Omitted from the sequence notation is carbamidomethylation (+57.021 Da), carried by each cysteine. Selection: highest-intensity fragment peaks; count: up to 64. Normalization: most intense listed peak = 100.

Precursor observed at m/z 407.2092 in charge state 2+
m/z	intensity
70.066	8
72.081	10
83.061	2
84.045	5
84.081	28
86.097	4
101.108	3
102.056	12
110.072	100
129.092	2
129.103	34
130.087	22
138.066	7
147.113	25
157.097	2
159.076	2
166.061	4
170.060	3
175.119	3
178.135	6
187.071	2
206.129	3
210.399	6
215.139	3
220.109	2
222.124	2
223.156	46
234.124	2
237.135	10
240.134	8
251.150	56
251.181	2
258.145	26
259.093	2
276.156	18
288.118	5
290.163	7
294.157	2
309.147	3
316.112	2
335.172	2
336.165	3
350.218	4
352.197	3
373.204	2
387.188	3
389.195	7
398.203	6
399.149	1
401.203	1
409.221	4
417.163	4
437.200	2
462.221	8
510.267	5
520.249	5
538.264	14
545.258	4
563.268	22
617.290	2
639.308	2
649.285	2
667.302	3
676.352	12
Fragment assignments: 84.045 -> immonium E-H2O, 84.081 -> immonium K-NH3, 86.097 -> immonium L/I, 101.108 -> immonium K, 102.056 -> immonium E, 110.072 -> immonium H, 129.103 -> y1-H2O, 130.087 -> y1-NH3, 147.113 -> y1, 159.076 -> int(TG), 187.071 -> int(GE), 215.139 -> int(LT), 223.156 -> a2, 251.150 -> b2, 258.145 -> y2-H2O, 259.093 -> int(EE), 276.156 -> y2, 288.118 -> int(TGE), 316.112 -> int(GEE), 352.197 -> b3, 387.188 -> y3-H2O, 398.203 -> parent-H2O++, 401.203 -> int(LTGE), 409.221 -> b4, 417.163 -> int(TGEE), 462.221 -> y4, 510.267 -> a5, 520.249 -> b5-H2O, 538.264 -> b5, 545.258 -> y5-H2O, 563.268 -> y5, 639.308 -> a6, 667.302 -> b6, 676.352 -> y6
Shortlist:
1) HLTGEEK, probability 0.99
Modified residues: none
Molecular formula: C34H56N10O13
Theoretical neutral mass: 812.4028 Da
Error: +1.2 ppm
Explained intensity: 81%
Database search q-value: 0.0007
Precursor neutral mass: 812.404 Da
Cleavage: one end was not made by the enzyme
Order not fixed by the main ion series: none

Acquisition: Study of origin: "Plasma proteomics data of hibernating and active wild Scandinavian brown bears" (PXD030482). The specimen is from Ursus arctos arctos. Sample conditions: material: blood plasma (EDTA); extract: 50K MWCO filter permeate. The proteins underwent trypsin digestion. Tandem mass spectra were obtained on Q Exactive HF by means of HCD fragmentation.